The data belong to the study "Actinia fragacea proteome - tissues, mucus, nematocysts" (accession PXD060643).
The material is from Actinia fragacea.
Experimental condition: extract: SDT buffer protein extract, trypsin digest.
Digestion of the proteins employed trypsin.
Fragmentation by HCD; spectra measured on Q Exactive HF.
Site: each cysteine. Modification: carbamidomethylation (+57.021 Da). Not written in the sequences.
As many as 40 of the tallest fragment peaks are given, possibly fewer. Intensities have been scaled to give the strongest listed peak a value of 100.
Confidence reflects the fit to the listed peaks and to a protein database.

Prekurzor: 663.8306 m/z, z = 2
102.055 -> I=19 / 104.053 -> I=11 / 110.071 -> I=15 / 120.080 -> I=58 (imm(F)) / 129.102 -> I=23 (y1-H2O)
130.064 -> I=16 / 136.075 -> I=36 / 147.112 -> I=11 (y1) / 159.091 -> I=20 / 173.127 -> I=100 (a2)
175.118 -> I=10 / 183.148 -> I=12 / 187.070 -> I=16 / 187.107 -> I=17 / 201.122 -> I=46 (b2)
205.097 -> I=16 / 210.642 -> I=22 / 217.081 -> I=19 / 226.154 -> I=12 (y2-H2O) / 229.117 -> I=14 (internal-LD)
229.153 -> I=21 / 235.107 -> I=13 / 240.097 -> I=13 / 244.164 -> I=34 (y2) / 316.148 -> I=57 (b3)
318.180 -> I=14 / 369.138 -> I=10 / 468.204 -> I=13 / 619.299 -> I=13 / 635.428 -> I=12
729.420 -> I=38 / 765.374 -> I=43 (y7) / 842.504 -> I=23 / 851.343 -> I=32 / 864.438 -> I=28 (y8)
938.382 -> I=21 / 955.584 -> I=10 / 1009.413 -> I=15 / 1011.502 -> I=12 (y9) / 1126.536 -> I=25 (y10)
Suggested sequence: SLDFVGDFTTPK - 0.99
Calculated monoisotopic mass: 1325.6503 Da; Precursor error: -2.8 ppm; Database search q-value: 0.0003; Cleavage: one end was not made by the enzyme